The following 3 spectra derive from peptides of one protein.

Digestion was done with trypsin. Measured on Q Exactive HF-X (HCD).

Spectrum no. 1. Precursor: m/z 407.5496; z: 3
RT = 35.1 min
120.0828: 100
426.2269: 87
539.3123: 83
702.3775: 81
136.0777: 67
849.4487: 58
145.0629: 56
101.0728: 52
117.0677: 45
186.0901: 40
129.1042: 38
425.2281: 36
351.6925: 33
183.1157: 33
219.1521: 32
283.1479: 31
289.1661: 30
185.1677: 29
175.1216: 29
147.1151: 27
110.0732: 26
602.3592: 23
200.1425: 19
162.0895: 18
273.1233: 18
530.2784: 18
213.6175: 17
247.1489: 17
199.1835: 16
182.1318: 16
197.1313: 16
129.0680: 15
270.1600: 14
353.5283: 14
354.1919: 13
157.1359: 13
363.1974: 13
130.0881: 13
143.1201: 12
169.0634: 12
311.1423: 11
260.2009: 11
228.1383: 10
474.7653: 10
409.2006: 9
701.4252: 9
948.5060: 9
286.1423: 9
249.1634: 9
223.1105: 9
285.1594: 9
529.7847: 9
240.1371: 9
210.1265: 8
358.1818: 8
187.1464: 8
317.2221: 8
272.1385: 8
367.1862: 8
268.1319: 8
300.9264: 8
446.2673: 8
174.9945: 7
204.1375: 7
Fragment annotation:
y(1) +R: 175.12
y(2) +N: 289.17
y(3) +H: 426.23
y(3)++: 213.62
y(4) +L: 539.31
y(4)++: 270.16
y(5) +Y: 702.38
y(5)++: 351.69
y(6) +F: 849.45
y(6)++: 425.23
y(7)++ +V: 474.77
b(2) +SG: 145.06
b(3) +Q: 273.12
y(2)-NH3: 272.14
y(3)-NH3: 409.20
y(8)-NH3++: 530.28
a(2): 117.07
int. GQ: 186.09
int. QV-CO: 200.14
int. VF-CO: 219.15
int. QV: 228.14
int. VF: 247.15
int. FY-CO: 283.15
int. GQV: 285.16
int. FY: 311.14
imm Q: 101.07
imm H: 110.07
imm F: 120.08
imm Y: 136.08
Best hit: SGQVFYLHNR (prob. 0.99)

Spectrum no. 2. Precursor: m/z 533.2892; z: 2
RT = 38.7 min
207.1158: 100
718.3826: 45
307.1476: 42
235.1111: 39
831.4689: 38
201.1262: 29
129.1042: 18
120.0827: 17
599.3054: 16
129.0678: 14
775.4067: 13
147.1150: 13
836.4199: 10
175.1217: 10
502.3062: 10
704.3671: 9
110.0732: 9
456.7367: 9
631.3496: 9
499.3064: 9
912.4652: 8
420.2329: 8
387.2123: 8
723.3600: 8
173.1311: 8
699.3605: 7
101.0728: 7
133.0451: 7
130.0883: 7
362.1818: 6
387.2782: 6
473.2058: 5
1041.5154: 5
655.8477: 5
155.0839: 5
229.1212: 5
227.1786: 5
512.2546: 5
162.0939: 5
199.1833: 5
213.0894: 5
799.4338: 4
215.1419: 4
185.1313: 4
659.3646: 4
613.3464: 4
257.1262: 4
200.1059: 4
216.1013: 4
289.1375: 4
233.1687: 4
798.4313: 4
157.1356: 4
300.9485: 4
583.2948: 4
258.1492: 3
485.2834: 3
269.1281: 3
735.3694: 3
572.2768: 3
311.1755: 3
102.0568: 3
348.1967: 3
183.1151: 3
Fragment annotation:
y(1) +K: 147.12
y(4) +QQV: 502.31
y(5) +E: 631.35
y(6) +S: 718.38
y(7) +L: 831.47
b(2) +SF: 235.11
b(3) +L: 348.20
y(1)-H2O: 129.10
y(1)-NH3: 130.09
y(4)-NH3: 485.28
a(2): 207.12
int. LS-CO: 173.13
int. LS-H2O: 183.12
int. LS: 201.13
int. QQ: 257.13
int. SEQQ: 473.21
imm Q: 101.07
imm E: 102.06
imm F: 120.08
Best hit: SFLSEQQVK (prob. 0.99)
Probably co-isolated: AGASLGVEHASDDVIR/3 at m/z 532.94, with b(2) 129.07, y(1) 175.12, b(3) 200.11, y(3) 387.28, y(6) 704.37, y(7) 775.41, y(8) 912.47, y(9) 1041.52

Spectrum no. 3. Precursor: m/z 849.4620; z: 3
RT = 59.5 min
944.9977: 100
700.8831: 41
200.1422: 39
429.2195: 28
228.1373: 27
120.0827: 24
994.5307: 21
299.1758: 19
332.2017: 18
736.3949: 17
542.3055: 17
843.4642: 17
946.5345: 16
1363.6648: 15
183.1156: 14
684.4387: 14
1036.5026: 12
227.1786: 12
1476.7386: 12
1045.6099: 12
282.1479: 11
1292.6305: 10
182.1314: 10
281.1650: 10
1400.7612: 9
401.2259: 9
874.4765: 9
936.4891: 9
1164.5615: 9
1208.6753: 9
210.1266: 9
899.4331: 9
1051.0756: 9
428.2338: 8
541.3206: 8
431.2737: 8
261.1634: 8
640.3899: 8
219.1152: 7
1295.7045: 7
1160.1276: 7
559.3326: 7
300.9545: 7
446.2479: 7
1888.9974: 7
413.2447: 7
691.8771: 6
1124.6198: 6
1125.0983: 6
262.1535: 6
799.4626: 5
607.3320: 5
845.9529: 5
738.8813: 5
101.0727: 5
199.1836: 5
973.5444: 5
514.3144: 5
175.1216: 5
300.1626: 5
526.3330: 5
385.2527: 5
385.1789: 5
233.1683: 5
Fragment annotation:
y(1) +R: 175.12
y(2) +S: 262.15
y(5) +TMI: 607.33
y(8) +HYE: 1036.50
y(9) +Q: 1164.56
y(10) +Q: 1292.63
y(11) +A: 1363.66
y(12) +L: 1476.74
y(12)++: 738.88
y(14)++ +TI: 845.95
y(16) +PT: 1889.00
y(16)++: 945.00
y(17)++ +V: 994.53
y(18)++ +L: 1051.08
y(19)++ +F: 1124.62
y(20)++ +A: 1160.13
b(2) +QV: 228.14
b(3) +A: 299.18
b(4) +F: 446.25
b(5) +L: 559.33
y(16)-NH3++: 936.49
b(2)-H2O: 210.13
b(3)-H2O: 281.17
b(3)-NH3: 282.15
b(4)-H2O: 428.23
b(4)-NH3: 429.22
b(5)-H2O: 541.32
b(5)-NH3: 542.31
b(6)-H2O: 640.39
a(1): 101.07
a(2): 200.14
parent-H2O+++: 843.46
int. IL-CO: 199.18
int. AF: 219.12
int. IL: 227.18
int. FL-CO: 233.17
int. FL: 261.16
int. PTT: 300.16
int. AFL: 332.20
int. PTTI: 413.24
int. VAFL: 431.27
int. PTTIL: 526.33
imm F: 120.08
Best hit: QVAFLVPTTILAQQHYETMISR (prob. 0.99)

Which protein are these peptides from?
Transcription-repair-coupling factor (mfd, A0A2X0SDE7, Brochothrix thermosphacta).

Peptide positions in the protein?
SFLSEQQVK (73-81), QVAFLVPTTILAQQHYETMISR (675-696), SGQVFYLHNR (833-842).

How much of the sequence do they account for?
Residues covered: 41; residues in the protein: 1178; coverage: 3%.